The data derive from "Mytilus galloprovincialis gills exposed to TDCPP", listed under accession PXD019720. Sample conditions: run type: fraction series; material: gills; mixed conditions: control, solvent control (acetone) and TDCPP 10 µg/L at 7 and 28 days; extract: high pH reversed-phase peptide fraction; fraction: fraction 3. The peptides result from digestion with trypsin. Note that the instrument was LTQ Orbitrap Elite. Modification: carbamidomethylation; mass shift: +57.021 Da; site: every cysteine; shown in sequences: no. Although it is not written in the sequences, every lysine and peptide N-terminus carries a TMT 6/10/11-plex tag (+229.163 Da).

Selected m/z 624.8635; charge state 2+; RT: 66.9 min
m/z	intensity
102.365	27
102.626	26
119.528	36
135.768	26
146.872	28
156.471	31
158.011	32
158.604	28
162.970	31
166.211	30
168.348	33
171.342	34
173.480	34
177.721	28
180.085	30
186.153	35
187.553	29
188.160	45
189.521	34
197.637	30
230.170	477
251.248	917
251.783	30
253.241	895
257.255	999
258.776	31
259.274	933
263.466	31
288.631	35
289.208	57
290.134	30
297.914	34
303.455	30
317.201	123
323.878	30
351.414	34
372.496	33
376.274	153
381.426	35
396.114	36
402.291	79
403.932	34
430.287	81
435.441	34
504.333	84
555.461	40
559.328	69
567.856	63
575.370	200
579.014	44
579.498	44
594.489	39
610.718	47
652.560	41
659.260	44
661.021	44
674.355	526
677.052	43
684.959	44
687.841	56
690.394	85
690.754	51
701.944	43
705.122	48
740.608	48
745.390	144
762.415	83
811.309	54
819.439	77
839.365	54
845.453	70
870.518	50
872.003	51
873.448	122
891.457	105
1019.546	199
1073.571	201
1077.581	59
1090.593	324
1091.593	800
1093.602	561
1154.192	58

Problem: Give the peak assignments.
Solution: y1 +K = 376.27; y2 +Q = 504.33; y3 +A = 575.37; y4 +D = 690.39; y5 +E = 819.44; b1 +S = 317.20; b2 +L = 430.29; b3 +E = 559.33; b4 +D = 674.36; b5 +A = 745.39; b6 +Q = 873.45; a1 = 289.21; a2 = 402.29; a6 = 845.45; whole tag = 230.17

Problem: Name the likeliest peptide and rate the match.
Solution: SLEDAQK
Estimated probability: 99%

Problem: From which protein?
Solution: Coiled-coil domain-containing protein 171 (MGAL_10B033415, A0A8B6FZ96), residues 516 to 522.

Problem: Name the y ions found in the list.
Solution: y1, y2, y3, y4 and y5.